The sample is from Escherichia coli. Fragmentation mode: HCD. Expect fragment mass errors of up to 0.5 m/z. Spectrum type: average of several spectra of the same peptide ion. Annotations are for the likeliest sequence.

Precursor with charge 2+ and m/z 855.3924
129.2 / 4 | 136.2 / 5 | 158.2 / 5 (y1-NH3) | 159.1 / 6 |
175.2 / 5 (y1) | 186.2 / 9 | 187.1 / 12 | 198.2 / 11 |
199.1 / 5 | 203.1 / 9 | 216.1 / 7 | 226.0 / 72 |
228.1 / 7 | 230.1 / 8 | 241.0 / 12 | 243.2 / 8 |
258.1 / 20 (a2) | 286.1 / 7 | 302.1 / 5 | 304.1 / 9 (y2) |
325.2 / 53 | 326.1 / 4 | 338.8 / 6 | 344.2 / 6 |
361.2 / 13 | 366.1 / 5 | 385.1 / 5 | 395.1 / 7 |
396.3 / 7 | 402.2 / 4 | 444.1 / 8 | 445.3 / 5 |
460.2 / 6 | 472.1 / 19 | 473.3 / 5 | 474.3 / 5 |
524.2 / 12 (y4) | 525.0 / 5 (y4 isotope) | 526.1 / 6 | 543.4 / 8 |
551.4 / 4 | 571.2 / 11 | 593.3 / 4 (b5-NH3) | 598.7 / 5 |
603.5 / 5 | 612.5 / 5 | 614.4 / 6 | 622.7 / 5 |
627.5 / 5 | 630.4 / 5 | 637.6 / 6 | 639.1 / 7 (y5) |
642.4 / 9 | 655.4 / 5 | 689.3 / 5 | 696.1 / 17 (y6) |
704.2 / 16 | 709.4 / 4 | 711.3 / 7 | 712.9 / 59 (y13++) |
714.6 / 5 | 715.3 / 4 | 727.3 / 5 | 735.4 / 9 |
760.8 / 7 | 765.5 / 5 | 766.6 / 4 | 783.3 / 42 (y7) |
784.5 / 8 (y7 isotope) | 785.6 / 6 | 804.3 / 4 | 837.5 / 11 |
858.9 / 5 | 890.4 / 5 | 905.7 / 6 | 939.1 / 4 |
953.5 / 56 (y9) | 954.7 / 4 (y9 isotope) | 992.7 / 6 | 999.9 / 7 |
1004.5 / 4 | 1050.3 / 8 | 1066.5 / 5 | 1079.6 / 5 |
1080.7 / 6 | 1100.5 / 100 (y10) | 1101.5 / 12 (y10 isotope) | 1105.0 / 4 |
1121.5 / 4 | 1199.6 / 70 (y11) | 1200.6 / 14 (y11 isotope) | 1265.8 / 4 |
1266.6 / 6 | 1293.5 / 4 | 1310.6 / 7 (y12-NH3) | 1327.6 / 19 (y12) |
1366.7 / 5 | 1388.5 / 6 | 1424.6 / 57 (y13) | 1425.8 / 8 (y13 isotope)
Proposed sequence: WVPQVFVASGDC(mmts)AER
Probability correct: 0.99
Other possibilities: -
Elemental formula: C75H112N20O22S2
Theoretical neutral mass: 1708.7701 Da
Matched intensity: 47%
Bond coverage: 11 of 14
Order taken from the database: W1-V2, V7-A8, C12-A13